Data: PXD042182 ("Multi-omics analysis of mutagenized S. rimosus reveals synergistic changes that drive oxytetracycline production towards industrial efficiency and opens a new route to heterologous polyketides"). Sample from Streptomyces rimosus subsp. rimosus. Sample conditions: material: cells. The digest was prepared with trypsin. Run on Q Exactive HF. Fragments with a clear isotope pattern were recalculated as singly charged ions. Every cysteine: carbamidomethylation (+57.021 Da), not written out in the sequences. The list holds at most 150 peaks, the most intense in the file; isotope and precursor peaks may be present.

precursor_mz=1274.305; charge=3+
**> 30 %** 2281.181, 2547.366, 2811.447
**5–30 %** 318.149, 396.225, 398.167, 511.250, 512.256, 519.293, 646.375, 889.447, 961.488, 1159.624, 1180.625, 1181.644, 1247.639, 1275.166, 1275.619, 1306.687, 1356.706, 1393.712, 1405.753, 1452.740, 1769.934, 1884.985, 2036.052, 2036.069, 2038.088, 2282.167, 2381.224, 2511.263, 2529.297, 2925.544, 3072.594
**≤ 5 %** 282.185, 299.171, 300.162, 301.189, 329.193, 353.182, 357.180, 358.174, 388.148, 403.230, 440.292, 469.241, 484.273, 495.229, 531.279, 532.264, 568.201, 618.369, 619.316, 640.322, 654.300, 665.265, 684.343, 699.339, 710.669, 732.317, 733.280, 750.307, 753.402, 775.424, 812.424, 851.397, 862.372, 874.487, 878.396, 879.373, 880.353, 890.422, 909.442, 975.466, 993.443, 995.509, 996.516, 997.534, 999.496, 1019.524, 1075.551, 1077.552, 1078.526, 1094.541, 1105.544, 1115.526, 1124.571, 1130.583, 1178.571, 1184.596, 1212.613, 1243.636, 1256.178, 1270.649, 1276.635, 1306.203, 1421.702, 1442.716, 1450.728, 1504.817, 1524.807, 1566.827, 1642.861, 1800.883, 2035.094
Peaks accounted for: {"357.18": "int. LDGA", "403.23": "int. VVFG", "512.26": "int. PWLD", "646.38": "y6", "775.42": "y7", "812.42": "y15-H2O++", "874.49": "y8", "878.40": "b8-H2O", "879.37": "b8-NH3", "1159.62": "y11", "1247.64": "y23-NH3++", "1306.69": "y12", "1405.75": "y13", "1421.70": "b13-H2O", "1504.82": "y14", "1769.93": "y17", "1884.99": "y18", "2281.18": "y21", "2282.17": "y21 M+1", "2511.26": "y23", "2925.54": "y27", "3072.59": "y28"}
Candidates:
- NTNGSQFFITTVETPWLDGAHVVFGEVVEGTELVK, probability 90%
Modified residues: none; Molecular formula: C174H262N42O55; Calculated monoisotopic mass: 3819.8996 Da; Intensity explained: 27%; Backbone bonds with an ion: 13 of 34; From protein: Peptidyl-prolyl cis-trans isomerase (ppiA, A0ABY3Z806); Precursor neutral mass: 3819.893 Da